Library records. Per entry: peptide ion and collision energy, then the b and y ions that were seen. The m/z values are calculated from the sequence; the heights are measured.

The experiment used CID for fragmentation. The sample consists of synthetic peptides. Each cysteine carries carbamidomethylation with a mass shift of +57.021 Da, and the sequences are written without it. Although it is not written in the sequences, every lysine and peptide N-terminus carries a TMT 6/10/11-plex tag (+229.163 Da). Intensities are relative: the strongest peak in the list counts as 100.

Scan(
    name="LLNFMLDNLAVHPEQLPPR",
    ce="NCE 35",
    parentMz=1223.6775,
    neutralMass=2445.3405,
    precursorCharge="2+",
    moz=[343.254,369.224,456.338,482.309,570.381,572.317,610.367,685.881,717.450,739.410,805.950,836.462,848.490,854.476,961.574,973.521,996.012,1039.569,1052.554,1072.590,1076.601,1088.095,1143.627,1190.644,1256.711,1303.728,1370.754,1374.765,1473.834,1485.781,1598.865,1610.893,1707.945,1729.905,1876.974],
    abundance=[4,14,4,6,19,2,10,3,18,1,8,100,27,2,18,85,2,11,9,19,65,3,33,15,5,15,55,26,39,8,11,18,2,4,1],
    label=["b1","y3","b2","y4","b3","y10++","y5","y12++","b4","y6","b12++","y7","b5","b13++","b6","y8","y17++","b16++","y18++","y9","b7","b17++","y10","b8","y11","b9","y12","b10","b11","y13","y14","b12","b13","y15","y16"]
)

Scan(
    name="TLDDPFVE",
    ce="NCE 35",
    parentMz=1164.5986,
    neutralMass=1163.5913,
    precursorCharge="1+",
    moz=[331.218,444.302,559.329,674.356,771.409,918.477,1017.545],
    abundance=[1,3,27,100,1,6,7],
    label=["b1","b2","b3","b4","b5","b6","b7"]
)

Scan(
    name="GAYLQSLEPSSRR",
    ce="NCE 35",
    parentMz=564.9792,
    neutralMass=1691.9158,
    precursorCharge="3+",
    moz=[175.119,301.672,331.220,358.229,366.193,418.252,422.735,466.251,505.284,521.292,530.281,586.823,602.337,634.376,668.354,703.873,731.379,759.909,762.435,844.464,849.467,931.496,962.551,1091.593],
    abundance=[18,100,3,8,12,4,31,14,8,78,9,5,71,69,8,3,14,46,41,3,41,6,14,46],
    label=["y1","y5++","y2","b2","y6++","y3","y7++","y8++","y4","b3","y9++","y10++","y5","b4","y11++","y12++","y6","b12++","b5","y7","b6","y8","b7","b8"]
)

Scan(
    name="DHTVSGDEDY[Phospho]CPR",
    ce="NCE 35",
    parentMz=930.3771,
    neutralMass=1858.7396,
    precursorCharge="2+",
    moz=[345.197,413.716,432.202,482.256,535.751,546.179,583.304,589.695,593.265,639.229,675.232,682.372,689.753,758.282,769.404,790.259,794.795,826.426,843.321,919.302,941.453,1034.328,1070.495,1091.350,1178.382,1185.522,1277.450,1378.498,1515.557,1588.582,1685.635],
    abundance=[68,5,12,28,13,3,30,2,7,5,100,50,2,4,24,30,27,53,47,8,87,12,22,63,55,79,21,13,71,5,21],
    label=["b1","b6++","y3","b2","b8++","y8++","b3","y9++","b9++","y10++","y4","b4","y11++","y12++","b5","y5","b11++","b6","b12++","y6","b7","y7","b8","y8","y9","b9","y10","y11","y12","b11","b12"]
)

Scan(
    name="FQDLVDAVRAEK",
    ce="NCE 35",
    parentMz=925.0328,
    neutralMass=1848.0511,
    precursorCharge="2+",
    moz=[376.276,377.239,451.785,505.318,558.832,576.355,615.374,620.324,637.359,672.888,732.457,733.408,736.917,737.399,831.525,832.477,902.562,947.504,1017.589,1018.541,1116.657,1117.609,1229.741,1273.710,1344.768,1472.827,1473.790],
    abundance=[12,10,10,11,2,10,33,74,4,5,7,19,2,15,5,15,100,74,14,11,10,9,50,4,9,5,9],
    label=["y1","b1","y6++","y2","y8++","y3","y9++","b3","b9++","y10++","y4","b4","y11++","b11++","y5","b5","y6","b6","y7","b7","y8","b8","y9","b9","y10","y11","b11"]
)

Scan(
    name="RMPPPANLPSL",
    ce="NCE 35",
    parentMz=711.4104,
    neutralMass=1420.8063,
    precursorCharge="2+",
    moz=[219.134,316.187,386.271,429.271,440.257,497.279,517.312,543.314,553.821,602.347,614.365,645.863,808.456,879.507,905.509,993.550,1036.550,1106.634],
    abundance=[2,34,13,5,6,100,20,2,96,26,6,64,11,10,35,27,4,82],
    label=["y2","y3","b1","y4","b6++","b7++","b2","y5","b8++","b9++","b3","b10++","y8","b6","y9","b7","y10","b8"]
)

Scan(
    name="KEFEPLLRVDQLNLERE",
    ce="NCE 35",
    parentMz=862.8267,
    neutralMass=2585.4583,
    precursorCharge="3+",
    moz=[304.162,358.739,432.273,433.204,496.794,545.321,546.288,587.428,601.863,636.339,658.405,660.331,692.881,716.471,736.456,749.423,773.415,785.990,797.949,843.503,863.539,901.474,907.532,936.005,964.074,992.582,1000.526,1016.501,1021.096,1077.638,1089.635,1115.569,1142.159,1202.719,1220.210,1315.803],
    abundance=[5,4,2,1,6,7,4,13,8,3,7,6,2,16,7,3,6,4,70,100,4,58,6,22,15,57,9,7,19,8,1,8,18,2,1,1],
    label=["y2","b2++","b3++","y3","b4++","b5++","y4","b1","b6++","y10++","b7++","y5","y11++","b2","b8++","y12++","y6","b9++","y13++","b10++","b3","y7","b11++","y15++","b12++","b4","y16++","y8","b13++","b14++","b5","y9","b15++","b6","b16++","b7"]
)

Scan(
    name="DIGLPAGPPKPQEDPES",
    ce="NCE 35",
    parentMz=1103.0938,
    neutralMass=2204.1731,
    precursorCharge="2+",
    moz=[345.197,458.281,515.303,628.387,702.934,725.440,789.404,796.477,801.326,815.490,853.498,880.011,937.525,950.551,1050.573,1255.637,1352.690,1404.861,1409.711,1577.801,1747.906,1860.990],
    abundance=[4,3,11,22,6,2,2,7,5,3,10,4,100,1,10,2,10,10,7,17,1,1],
    label=["b1","b2","b3","b4","b10++","b5","y13++","b6","y7","b12++","b7","b13++","b14++","b8","b16++","y9","y10","b10","y11","y13","y15","y16"]
)

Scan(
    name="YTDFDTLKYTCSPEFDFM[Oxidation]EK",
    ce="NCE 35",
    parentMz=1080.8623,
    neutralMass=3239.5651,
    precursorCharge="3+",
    moz=[376.276,609.308,721.900,799.422,803.432,853.956,871.404,914.449,933.971,977.487,1061.517,1090.535,1164.069,1185.592,1221.582,1287.613,1295.117,1316.639,1374.645,1424.677,1433.156,1442.793,1534.676,1635.723],
    abundance=[8,50,25,25,25,8,50,8,25,50,25,17,17,58,100,25,8,67,17,17,25,8,17,8],
    label=["y1","b3","b8++","y4","b9++","b10++","b5","y5","b11++","b12++","y6","b14++","b15++","y15++","b16++","y8","b17++","y17++","y9","y19++","b19++","b8","y10","y11"]
)

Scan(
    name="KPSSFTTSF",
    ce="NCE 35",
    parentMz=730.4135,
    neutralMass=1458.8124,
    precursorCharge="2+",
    moz=[253.118,354.166,429.776,455.214,503.310,553.834,587.428,602.282,604.358,647.874,684.481,689.314,771.513,858.545,873.399,1005.613,1106.661,1207.709],
    abundance=[2,1,10,1,26,51,100,2,71,59,3,6,2,3,71,8,6,2],
    label=["y2","y3","b4++","y4","b5++","b6++","b1","y5","b7++","b8++","b2","y6","b3","b4","y8","b5","b6","b7"]
)

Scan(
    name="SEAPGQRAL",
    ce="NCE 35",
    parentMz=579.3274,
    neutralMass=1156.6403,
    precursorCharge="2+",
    moz=[203.139,317.202,359.240,446.245,478.262,487.299,513.780,517.282,544.320,614.335,641.373,671.356,712.410,799.415,841.453],
    abundance=[2,9,2,61,100,6,26,77,3,3,36,9,56,17,12],
    label=["y2","b1","y3","b2","b7++","y4","b8++","b3","y5","b4","y6","b5","y7","b6","y8"]
)

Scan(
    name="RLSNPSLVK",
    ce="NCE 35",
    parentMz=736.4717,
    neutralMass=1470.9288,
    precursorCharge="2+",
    moz=[350.719,376.276,386.271,399.245,442.761,475.344,487.298,499.355,543.840,548.837,586.387,588.428,675.460,700.430,772.513,797.483,884.515,886.556,973.588,997.599,1086.672,1096.668],
    abundance=[2,100,25,2,6,33,2,16,4,10,9,14,10,48,68,1,8,12,18,30,46,64],
    label=["b4++","y1","b1","b5++","b6++","y2","y7++","b2","y8++","b8++","b3","y3","y4","b4","y5","b5","b6","y6","y7","b7","y8","b8"]
)

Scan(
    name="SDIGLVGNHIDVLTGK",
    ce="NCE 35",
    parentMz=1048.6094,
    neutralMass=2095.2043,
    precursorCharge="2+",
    moz=[317.202,376.276,432.229,433.297,534.345,545.313,556.337,561.809,602.335,618.351,647.429,675.864,691.404,715.419,725.399,746.497,747.946,776.456,814.487,832.464,832.998,860.975,861.524,871.509,890.512,974.608,985.552,1111.667,1122.610,1225.710,1235.695,1282.732,1350.721,1381.800,1449.790,1494.884,1551.906,1562.874,1663.922,1664.990,1720.943,1780.017],
    abundance=[4,12,56,27,37,16,1,5,45,2,41,10,6,71,11,100,3,6,63,7,21,5,56,26,11,34,38,34,32,23,20,82,70,35,24,9,29,17,5,28,8,4],
    label=["b1","y1","b2","y2","y3","b3","y8++","b9++","b4","b10++","y4","b11++","y11++","b5","b12++","y5","y12++","y13++","b6","b14++","y14++","b15++","y6","b7","y15++","y7","b8","y8","b9","y9","b10","y10","b11","y11","b12","y12","y13","b13","b14","y14","b15","y15"]
)

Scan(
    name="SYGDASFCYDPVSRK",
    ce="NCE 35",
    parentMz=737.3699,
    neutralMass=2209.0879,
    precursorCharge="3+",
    moz=[317.202,376.276,408.269,480.266,619.409,627.329,652.314,700.863,723.351,744.379,779.898,810.383,815.530,865.922,917.917,930.557,947.454,957.452,1117.482,1395.572],
    abundance=[1,5,100,1,1,1,17,1,3,1,28,3,7,3,2,1,5,3,2,29],
    label=["b1","y1","y5++","b2","y3","y8++","b4","y9++","b5","y10++","y11++","b6","y5","y13++","b14++","y6","y14++","b7","b8","b10"]
)